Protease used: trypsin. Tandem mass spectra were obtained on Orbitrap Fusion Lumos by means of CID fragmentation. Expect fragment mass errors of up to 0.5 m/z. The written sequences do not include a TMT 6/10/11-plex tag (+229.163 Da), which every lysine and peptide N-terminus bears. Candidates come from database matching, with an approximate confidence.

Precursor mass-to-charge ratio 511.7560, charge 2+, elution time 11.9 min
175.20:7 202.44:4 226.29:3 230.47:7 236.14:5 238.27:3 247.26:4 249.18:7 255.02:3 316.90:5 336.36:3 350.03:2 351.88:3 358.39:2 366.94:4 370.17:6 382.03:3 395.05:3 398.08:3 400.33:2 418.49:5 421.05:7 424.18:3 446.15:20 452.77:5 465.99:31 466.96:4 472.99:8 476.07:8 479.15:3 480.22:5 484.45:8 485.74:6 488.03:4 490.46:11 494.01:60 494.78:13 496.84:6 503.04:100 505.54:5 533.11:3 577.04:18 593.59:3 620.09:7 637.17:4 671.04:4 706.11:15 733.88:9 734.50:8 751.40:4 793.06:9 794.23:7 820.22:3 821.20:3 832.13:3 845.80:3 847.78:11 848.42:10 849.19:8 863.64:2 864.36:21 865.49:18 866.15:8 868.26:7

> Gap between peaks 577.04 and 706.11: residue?
The gap equals 129.07 and corresponds to glutamate (E), which has a residue mass of 129.04.

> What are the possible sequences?
SESSNNR
P(correct): 0.98

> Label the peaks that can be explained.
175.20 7 y1
202.44 4 n/a
226.29 3 n/a
230.47 7 n/a
236.14 5 n/a
238.27 3 n/a
247.26 4 n/a
249.18 7 n/a
255.02 3 n/a
316.90 5 n/a
336.36 3 n/a
350.03 2 n/a
351.88 3 n/a
358.39 2 n/a
366.94 4 n/a
370.17 6 n/a
382.03 3 n/a
395.05 3 n/a
398.08 3 n/a
400.33 2 n/a
418.49 5 n/a
421.05 7 n/a
424.18 3 n/a
446.15 20 b2
452.77 5 n/a
465.99 31 n/a
466.96 4 n/a
472.99 8 n/a
476.07 8 n/a
479.15 3 n/a
480.22 5 n/a
484.45 8 n/a
485.74 6 n/a
488.03 4 n/a
490.46 11 n/a
494.01 60 n/a
494.78 13 n/a
496.84 6 n/a
503.04 100 precursor-18^2
505.54 5 n/a
533.11 3 b3
577.04 18 y5
593.59 3 n/a
620.09 7 b4
637.17 4 n/a
671.04 4 n/a
706.11 15 y6
733.88 9 n/a
734.50 8 b5
751.40 4 n/a
793.06 9 n/a
794.23 7 n/a
820.22 3 n/a
821.20 3 n/a
832.13 3 n/a
845.80 3 n/a
847.78 11 n/a
848.42 10 b6
849.19 8 n/a
863.64 2 n/a
864.36 21 n/a
865.49 18 n/a
866.15 8 n/a
868.26 7 n/a

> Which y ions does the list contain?
y1, y5 and y6.

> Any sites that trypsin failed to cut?
No.